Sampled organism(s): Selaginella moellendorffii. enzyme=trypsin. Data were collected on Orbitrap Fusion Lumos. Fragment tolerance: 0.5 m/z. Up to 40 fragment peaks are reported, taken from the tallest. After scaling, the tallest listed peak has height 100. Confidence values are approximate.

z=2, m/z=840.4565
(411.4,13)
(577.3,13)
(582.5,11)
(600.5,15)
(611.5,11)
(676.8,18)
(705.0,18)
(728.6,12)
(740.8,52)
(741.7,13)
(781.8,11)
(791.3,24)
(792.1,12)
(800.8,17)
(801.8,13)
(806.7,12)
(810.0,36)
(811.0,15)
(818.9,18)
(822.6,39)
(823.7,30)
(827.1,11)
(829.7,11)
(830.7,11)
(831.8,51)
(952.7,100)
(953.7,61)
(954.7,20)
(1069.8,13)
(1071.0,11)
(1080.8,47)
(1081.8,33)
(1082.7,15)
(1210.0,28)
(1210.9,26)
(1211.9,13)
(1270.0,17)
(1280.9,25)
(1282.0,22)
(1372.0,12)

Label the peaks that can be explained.
411.4  y3+
582.5  b7-H2O+
600.5  b7+
611.5  y5+
676.8  y12++
705.0  y13++
728.6  b8+
740.8  y14++
791.3  y15++
831.8  parent-H2O++
952.7  y8+
953.7  y8+ isotope
1069.8  b11+
1080.8  y9+
1081.8  y9+ isotope
1210.0  y10+
1210.9  y10+ isotope
1270.0  b13+
1280.9  y11+
1282.0  y11+ isotope

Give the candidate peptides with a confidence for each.
VTAGAAEKPMITVTYK (prob. 99%)